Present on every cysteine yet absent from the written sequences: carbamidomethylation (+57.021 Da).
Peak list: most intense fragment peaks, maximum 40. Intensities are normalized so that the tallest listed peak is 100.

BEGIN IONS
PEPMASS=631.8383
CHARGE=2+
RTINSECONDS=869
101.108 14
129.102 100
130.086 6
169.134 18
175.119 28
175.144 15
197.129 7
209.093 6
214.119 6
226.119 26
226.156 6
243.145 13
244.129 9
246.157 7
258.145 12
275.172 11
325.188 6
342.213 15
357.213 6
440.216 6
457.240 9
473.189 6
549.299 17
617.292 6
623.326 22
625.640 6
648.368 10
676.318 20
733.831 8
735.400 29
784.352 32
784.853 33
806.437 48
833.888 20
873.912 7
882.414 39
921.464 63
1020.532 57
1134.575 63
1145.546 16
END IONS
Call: KNVDASVTTTAR, confident, 99%
Mass error: -0.5 ppm
Cleavages seen: 9 of 11
Measured neutral mass: 1261.662 Da
Peak labels:
ion	m/z
y11	1134.58
y9	921.46
y10	1020.53
y8	806.44
y7	735.40
y1	175.12
b2-NH3	226.12
p-NH3 2+	623.33
y5	549.30
b3	342.21
a1	101.11
b2	243.15
internal ASV	258.15
y6	648.37
b4	457.24
y2	246.16
b4-NH3	440.22
b3-NH3	325.19
internal NV	214.12

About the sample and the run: The digest was prepared with trypsin. The measurements were made on Q Exactive HF-X.